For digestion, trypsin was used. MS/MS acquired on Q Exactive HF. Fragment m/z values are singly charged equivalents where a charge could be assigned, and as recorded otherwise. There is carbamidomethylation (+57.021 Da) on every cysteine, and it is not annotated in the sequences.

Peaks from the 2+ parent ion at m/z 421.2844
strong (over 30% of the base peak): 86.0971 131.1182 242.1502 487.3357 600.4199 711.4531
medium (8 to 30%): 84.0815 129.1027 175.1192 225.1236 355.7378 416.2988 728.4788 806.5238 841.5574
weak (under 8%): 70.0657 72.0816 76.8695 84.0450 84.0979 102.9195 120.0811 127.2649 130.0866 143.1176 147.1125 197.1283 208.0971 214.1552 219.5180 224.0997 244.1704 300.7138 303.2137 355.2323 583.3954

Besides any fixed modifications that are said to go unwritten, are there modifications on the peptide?
Modifications to report: none.

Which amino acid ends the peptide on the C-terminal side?
It is arginine (R).

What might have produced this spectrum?
* LQLALKR	secure, 99%

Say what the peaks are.
y1 (175.1192); y2 (303.2137); y3 (416.2988); y4 (487.3357); y4++ (244.1704); y5 (600.4199); y5++ (300.7138); y6 (728.4788); b2 (242.1502); b3 (355.2323); y5-NH3 (583.3954); y6-NH3 (711.4531); b2-NH3 (225.1236); a2 (214.1552); prec (841.5574); Q-NH3 immonium (84.0450); K-NH3 immonium (84.0815); L/I immonium (86.0971)

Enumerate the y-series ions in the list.
y1, y2, y3, y4, y5 and y6.

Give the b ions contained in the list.
b2 and b3.

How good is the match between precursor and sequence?
Error -0.3 ppm vs. calculated m/z 421.2845.

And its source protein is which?
60S ribosomal protein L44 (BJF96_g7052, A0A2J8FA99), residues 81 to 87.